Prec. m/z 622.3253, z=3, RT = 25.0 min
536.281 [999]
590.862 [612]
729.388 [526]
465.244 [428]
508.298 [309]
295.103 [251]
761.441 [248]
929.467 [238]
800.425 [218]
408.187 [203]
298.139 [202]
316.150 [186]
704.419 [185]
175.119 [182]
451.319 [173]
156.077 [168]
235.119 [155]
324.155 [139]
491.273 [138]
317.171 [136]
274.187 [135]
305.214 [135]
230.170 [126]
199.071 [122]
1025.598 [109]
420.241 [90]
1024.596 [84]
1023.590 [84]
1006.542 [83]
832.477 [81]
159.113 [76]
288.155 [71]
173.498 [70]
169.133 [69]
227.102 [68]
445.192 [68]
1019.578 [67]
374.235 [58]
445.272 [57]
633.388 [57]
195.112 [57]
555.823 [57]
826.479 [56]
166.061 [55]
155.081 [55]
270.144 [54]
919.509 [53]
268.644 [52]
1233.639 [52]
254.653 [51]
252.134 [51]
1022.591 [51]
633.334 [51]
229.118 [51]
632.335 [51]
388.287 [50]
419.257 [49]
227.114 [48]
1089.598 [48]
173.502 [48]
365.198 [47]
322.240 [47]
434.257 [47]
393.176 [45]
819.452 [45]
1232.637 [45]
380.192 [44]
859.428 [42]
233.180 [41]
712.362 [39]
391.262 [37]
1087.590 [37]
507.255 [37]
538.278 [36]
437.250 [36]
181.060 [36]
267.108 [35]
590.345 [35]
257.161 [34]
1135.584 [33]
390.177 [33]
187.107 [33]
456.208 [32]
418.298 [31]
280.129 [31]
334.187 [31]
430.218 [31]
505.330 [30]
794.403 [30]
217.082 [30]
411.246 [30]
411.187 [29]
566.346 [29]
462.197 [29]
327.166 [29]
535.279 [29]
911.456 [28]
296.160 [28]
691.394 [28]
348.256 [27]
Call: (+304.21)-C(+57.02)APPESSAGPVPHVR
Assignment confidence: 99%
Modifications: a TMTpro tag on the N-terminus and carbamidomethylation on C1; Chemical formula: C74[13C]7H130N22[15N]2O24S; Calculated monoisotopic mass: 1863.9586 Da; Error: -2.4 ppm; Share of listed intensity explained: 36%; Bonds covered: 13 of 14; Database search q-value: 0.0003; Stretches of unproven order: P10-V11
Marked peaks:
m/z 175.119: y1
m/z 254.653: y4(2+)
m/z 257.161: y2-NH3
m/z 274.187: y2
m/z 305.214: tag ion
m/z 324.155: internal-PPE
m/z 334.187: internal-VPH
m/z 411.187: internal-PPES
m/z 411.246: y3
m/z 437.250: a1
m/z 465.244: b1
m/z 491.273: y4-NH3
m/z 508.298: y4
m/z 536.281: b2
m/z 590.345: y5-NH3
m/z 633.334: b3
m/z 704.419: y6
m/z 761.441: y7
m/z 832.477: y8
m/z 859.428: b5
m/z 919.509: y9
m/z 1006.542: y10
m/z 1135.584: y11
m/z 1232.637: y12
m/z 1233.639: y12+i

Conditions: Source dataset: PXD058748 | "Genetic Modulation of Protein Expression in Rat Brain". In terms of species, the sample is from Rattus norvegicus. Brain proteomes of two parental rat strains and 29 HXB/BXH recombinant inbred strains were profiled by TMT-based proteomics to map genetic regulation of protein expression. Runs are fractions of pooled TMT-labelled samples, so individual strains are mixed within each run. Sample details: material: whole brain. Protease: trypsin. Fragmentation was carried out by HCD, with Orbitrap Fusion as the instrument.